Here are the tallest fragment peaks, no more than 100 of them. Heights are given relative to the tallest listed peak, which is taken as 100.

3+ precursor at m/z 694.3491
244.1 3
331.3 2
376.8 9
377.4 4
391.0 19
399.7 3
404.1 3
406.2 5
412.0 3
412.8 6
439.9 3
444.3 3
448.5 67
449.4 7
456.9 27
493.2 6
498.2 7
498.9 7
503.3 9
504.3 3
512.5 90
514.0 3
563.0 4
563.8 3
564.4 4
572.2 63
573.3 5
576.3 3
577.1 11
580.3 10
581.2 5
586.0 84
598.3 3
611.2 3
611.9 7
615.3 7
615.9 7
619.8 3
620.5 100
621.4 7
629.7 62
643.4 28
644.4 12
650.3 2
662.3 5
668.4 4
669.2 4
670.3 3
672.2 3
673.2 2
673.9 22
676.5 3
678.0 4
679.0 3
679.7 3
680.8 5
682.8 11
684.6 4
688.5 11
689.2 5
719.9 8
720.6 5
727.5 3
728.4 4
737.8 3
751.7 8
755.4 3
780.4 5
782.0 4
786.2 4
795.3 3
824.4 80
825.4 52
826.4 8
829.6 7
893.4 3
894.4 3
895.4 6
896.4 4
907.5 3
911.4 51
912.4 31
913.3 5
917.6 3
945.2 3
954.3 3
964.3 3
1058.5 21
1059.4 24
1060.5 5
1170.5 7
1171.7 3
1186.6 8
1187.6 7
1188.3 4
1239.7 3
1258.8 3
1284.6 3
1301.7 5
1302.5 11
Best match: (tmt)-TLQAHDQFSPFSSSSGR
Est. probability: 99%
Next best: none
Modifications: a TMT 6/10/11-plex tag on the N-terminus | Elemental formula: C87[13C]4H138N25[15N]O30 | Theoretical neutral mass: 2080.0177 Da | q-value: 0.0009 | Precursor neutral mass: 2080.025 Da | Specificity: one end was not made by the enzyme | Residues whose order the peaks leave open: P10-F11, S14-R17
Peak assignments:
406.2	y4
493.2	y5
580.3	y6
824.4	y8
412.8	y8 2+
911.4	y9
1058.5	y10
1186.6	y11
1301.7	y12
719.9	y13 2+
755.4	y14 2+
331.3	b1
444.3	b2
643.4	b4
780.4	b5
391.0	b5 2+
448.5	b6 2+
512.5	b7 2+
1170.5	b8
586.0	b8 2+
629.7	b9 2+
1239.7	b9-H2O
620.5	b9-H2O 2+
577.1	b8-H2O 2+ or b8-NH3 2+
688.5	precursor-H2O 3+
581.2	y6 M+1
644.4	b4 M+1
825.4	y8 M+1
912.4	y9 M+1
1171.7	b8 M+1
1187.6	y11 M+1

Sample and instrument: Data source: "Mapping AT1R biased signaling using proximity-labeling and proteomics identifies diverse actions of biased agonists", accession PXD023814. The sample under study is from Homo sapiens. Sample conditions: material: cells (streptavidin-enriched proximity-labeled proteins); genotype: doxycycline-inducible AT1R-APEX overexpression; extract: biotin-streptavidin enrichment; method: TMT multiplexed labeling, Orbitrap. Digestion enzyme: trypsin. For these spectra the fragmentation method was CID. Fragment masses are of low resolution, good to about 0.5 m/z.